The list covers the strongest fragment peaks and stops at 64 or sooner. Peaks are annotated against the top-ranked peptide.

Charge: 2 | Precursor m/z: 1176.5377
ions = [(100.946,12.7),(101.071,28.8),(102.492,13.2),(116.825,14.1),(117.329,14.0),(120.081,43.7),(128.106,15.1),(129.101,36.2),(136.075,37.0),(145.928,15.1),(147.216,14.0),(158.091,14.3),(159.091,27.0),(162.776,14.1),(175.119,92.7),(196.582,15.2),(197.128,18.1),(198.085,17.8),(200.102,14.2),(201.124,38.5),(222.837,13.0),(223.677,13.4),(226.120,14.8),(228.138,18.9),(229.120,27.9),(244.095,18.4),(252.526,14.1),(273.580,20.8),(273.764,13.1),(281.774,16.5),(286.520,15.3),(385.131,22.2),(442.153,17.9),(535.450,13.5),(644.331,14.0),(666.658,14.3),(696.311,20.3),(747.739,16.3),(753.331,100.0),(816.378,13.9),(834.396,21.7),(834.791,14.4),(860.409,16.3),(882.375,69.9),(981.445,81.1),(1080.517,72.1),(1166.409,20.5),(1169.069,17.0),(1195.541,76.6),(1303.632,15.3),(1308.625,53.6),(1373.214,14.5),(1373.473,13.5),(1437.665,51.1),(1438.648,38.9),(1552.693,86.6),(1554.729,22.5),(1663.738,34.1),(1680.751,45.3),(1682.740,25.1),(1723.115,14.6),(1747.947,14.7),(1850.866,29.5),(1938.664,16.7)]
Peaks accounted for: 101.071 Q immonium, 120.081 F immonium, 158.091 y_1-NH3, 175.119 y_1, 201.124 a_2, 229.120 b_2, 696.311 y_5, 753.331 y_6, 882.375 y_7, 981.445 y_8, 1080.517 y_9, 1195.541 y_10, 1308.625 y_11, 1437.665 y_12, 1552.693 y_13, 1663.738 y_14-NH3, 1680.751 y_14, 1850.866 y_16
Potential peptides:
* VEDGTGLQDELDVVEGMQFDR (0.99)
Modifications: none
Molecular formula: C98H154N26O39S
Error: +0.9 ppm
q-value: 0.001
Precursor neutral mass: 2351.061 Da
Peptide ends: one end was not made by the enzyme

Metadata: Recorded for this sample: organism: human gut metagenome; material: feces; clinical group: healthy. The proteins were cleaved with trypsin. Peptides were fragmented with HCD and the spectra were recorded on orbitrap.